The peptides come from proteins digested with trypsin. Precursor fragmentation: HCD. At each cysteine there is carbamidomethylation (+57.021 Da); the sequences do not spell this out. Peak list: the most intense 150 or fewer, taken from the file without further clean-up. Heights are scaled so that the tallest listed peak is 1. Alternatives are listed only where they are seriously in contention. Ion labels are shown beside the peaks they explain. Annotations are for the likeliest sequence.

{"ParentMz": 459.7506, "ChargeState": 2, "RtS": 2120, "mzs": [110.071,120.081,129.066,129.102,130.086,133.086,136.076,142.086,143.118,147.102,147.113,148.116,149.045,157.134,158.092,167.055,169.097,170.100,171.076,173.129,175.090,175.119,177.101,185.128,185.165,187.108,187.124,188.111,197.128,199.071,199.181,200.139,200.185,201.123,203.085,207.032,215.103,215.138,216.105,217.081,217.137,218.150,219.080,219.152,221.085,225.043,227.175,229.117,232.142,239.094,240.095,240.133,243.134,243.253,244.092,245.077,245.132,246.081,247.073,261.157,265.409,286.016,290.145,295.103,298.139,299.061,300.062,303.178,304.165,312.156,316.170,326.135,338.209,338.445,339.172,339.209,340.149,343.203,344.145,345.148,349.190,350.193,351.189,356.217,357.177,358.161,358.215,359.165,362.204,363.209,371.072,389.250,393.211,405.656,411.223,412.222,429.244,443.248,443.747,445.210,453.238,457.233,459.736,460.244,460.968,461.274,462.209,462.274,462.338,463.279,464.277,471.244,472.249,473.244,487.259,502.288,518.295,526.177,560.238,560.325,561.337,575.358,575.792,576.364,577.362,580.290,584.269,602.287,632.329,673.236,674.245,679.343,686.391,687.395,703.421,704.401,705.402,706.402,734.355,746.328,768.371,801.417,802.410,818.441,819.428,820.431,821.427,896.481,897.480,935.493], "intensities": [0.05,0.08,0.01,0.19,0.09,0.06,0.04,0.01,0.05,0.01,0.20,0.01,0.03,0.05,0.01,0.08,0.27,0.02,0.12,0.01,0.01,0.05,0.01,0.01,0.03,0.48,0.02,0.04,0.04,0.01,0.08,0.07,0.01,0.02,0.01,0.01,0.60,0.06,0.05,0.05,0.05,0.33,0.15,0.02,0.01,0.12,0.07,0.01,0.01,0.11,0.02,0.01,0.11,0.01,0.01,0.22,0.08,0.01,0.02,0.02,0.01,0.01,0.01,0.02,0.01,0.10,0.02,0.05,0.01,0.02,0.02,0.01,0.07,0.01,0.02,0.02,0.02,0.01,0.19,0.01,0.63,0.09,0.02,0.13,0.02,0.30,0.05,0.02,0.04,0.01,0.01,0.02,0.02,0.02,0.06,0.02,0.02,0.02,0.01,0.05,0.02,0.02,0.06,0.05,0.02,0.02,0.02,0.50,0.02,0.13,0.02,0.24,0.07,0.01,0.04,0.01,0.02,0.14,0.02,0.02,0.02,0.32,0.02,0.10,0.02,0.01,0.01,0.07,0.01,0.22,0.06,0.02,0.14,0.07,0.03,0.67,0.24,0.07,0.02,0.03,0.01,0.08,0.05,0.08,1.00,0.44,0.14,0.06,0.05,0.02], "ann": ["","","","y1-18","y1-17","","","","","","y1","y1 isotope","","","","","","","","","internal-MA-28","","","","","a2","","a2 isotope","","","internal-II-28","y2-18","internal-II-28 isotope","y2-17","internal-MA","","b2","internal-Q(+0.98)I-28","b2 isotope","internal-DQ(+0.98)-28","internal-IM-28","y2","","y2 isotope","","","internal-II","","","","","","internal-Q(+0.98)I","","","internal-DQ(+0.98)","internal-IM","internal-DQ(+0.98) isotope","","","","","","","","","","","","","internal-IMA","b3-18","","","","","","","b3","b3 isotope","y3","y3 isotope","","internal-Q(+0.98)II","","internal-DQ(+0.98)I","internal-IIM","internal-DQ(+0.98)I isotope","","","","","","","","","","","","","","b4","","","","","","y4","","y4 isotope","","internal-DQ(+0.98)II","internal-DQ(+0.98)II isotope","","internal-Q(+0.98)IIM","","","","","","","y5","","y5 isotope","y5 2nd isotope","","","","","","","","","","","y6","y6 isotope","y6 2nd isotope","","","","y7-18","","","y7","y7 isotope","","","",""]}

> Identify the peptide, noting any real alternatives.
- VDQ(+0.98)IIMAK	0.99

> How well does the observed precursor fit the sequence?
With a calculated m/z of 459.7519, the error comes to -2.8 ppm.